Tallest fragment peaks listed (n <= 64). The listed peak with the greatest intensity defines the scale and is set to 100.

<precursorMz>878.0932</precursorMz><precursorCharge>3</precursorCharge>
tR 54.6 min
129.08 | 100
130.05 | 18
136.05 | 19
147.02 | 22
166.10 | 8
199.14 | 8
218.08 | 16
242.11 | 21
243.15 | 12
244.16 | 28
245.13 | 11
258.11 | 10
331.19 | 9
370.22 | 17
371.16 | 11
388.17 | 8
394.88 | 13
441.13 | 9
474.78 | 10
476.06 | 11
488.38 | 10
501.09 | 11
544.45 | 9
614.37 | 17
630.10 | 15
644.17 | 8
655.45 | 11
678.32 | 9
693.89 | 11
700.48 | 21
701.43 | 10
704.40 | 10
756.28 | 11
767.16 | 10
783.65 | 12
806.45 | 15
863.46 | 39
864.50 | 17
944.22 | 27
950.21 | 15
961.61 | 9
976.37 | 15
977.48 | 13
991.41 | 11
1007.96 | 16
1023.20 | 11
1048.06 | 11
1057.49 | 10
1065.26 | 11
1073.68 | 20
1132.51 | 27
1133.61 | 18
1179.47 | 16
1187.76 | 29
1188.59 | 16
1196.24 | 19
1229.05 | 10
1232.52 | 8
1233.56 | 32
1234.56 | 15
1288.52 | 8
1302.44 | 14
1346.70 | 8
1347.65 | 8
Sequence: LKQMEDEKNGLLEQLEEEEEAK 0.99
Modified residues: none; Molecular formula: C110H182N28O44S; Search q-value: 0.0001
What each peak is:
147.02 y1
218.08 y2
476.06 y4
863.46 y7
976.37 y8
1233.56 y10
1346.70 y11
1132.51 y19++
1196.24 y20++
242.11 b2
370.22 b3
700.48 b12++
950.21 b16++
129.08 y1-H2O
864.50 y7 isotope
1234.56 y10 isotope
1347.65 y11 isotope

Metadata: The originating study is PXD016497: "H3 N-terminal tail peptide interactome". The sample originates from Xenopus laevis. The sample: material: egg extract; extract: biotinylated H3.3 N-terminal tail peptide pull-down, streptavidin beads. For digestion, trypsin was used. Note that the data were acquired on Orbitrap Fusion with HCD fragmentation. Low-resolution MS/MS; allow 0.5 m/z on fragment masses.